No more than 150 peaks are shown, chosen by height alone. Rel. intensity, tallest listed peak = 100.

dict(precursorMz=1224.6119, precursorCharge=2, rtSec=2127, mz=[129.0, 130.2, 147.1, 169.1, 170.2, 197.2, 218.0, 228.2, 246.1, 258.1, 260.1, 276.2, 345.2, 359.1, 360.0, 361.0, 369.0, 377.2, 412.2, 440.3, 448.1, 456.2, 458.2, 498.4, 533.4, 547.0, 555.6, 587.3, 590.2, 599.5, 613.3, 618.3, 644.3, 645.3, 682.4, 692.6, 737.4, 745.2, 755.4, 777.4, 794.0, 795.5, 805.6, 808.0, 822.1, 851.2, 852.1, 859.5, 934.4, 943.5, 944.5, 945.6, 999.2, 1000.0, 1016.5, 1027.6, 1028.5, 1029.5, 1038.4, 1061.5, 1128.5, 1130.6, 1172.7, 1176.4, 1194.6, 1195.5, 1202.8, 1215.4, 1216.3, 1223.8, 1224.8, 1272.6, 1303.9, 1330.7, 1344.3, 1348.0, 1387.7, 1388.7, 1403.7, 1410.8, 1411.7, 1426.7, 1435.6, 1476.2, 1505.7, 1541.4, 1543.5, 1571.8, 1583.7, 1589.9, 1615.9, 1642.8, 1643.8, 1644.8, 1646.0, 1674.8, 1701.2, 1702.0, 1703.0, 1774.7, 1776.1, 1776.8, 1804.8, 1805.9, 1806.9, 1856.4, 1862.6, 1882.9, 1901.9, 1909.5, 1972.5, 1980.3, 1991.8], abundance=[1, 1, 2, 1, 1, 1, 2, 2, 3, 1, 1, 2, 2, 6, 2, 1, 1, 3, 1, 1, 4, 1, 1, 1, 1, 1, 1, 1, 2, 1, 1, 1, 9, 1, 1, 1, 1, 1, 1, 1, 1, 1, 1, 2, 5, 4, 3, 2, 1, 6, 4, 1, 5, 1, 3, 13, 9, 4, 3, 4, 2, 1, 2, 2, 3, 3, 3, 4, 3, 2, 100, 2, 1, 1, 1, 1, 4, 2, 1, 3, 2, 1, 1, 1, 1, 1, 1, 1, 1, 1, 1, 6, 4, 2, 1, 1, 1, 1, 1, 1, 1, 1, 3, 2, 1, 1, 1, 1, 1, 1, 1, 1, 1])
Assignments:
147.1 y1 +K
276.2 y2 +E
377.2 y3 +T
448.1 y4 +A
644.3 y6 +PV
859.5 y8 +SQ
1061.5 y10 +TT
1176.4 y11 +D
1130.6 y21^2
260.1 b3 +TSA
359.1 b4 +V
458.2 b5 +V
587.3 b6 +E
1272.6 b12
1387.7 b13 +D
795.5 b15^2 +TT
1804.8 b17 +SQ
1901.9 b18 +P
129.0 y1-H2O
258.1 y2-H2O
755.4 y7-NH3
943.5 y9-NH3
440.3 b5-H2O
1571.8 b15-H2O
1776.8 a17
1215.4 precursor-H2O^2
645.3 y6+i
944.5 y9-NH3+i
1388.7 b13+i
1805.9 b17+i
Leading candidate: TSAVVEETREAVDTTSQPVATEK
Confidence: very strong
Modifications: none; Elemental formula: C101H170N28O42; Monoisotopic mass: 2447.2027 Da; Intensity explained: 23%; Cleavages seen: 14 of 22; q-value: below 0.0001; Precursor neutral mass: 2447.209 Da; Residues whose order the peaks leave open: T1-S2, E7-V12, S16-Q17

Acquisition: Protease for the digest: trypsin. Tandem mass spectra were obtained on Orbitrap Fusion by means of HCD fragmentation. Fragment tolerance: 0.5 m/z.